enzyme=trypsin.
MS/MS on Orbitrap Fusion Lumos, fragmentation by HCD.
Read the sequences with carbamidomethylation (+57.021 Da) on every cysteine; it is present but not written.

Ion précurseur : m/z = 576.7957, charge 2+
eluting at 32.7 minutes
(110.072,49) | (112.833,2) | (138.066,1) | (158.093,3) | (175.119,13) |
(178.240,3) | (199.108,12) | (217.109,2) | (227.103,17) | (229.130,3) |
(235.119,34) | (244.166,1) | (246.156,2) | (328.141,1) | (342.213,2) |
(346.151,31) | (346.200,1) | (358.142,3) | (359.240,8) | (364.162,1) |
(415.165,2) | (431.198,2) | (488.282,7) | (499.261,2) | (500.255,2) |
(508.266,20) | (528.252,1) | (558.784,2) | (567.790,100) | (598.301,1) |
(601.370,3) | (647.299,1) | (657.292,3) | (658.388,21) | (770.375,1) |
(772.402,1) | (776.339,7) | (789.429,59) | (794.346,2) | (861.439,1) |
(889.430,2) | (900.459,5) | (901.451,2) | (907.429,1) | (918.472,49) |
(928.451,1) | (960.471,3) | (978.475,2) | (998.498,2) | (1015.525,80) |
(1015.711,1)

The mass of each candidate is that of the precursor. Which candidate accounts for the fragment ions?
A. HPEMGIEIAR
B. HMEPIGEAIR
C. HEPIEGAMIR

It's A: HPEMGIEIAR. Matched b and y fragment ions: 15 for A, 8 for B and 6 for C.

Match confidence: firm
Matched peaks:
y1	175.119
y2	246.156
y3	359.240
y4	488.282
y5	601.370
y6	658.388
y7	789.429
y8	918.472
y9	1015.525
y9 2+	508.266
b2	235.119
b3	364.162
b7	794.346
b8	907.429
b9	978.475
y1-NH3	158.093
y2-NH3	229.130
y3-NH3	342.213
y7-NH3	772.402
y8-H2O	900.459
y8-NH3	901.451
y9-NH3	998.498
y9-H2O 2+	499.261
b2-H2O	217.109
b3-H2O	346.151
b6-H2O	647.299
b7-H2O	776.339
b8-H2O	889.430
precursor-H2O 2+	567.790
internal-PE-CO	199.108
internal-PE	227.103
internal-PEM	358.142
internal-PEMG	415.165
internal-EMGI	431.198
internal-PEMGI	528.252
internal-PEMGIE	657.292
Imm-H	110.072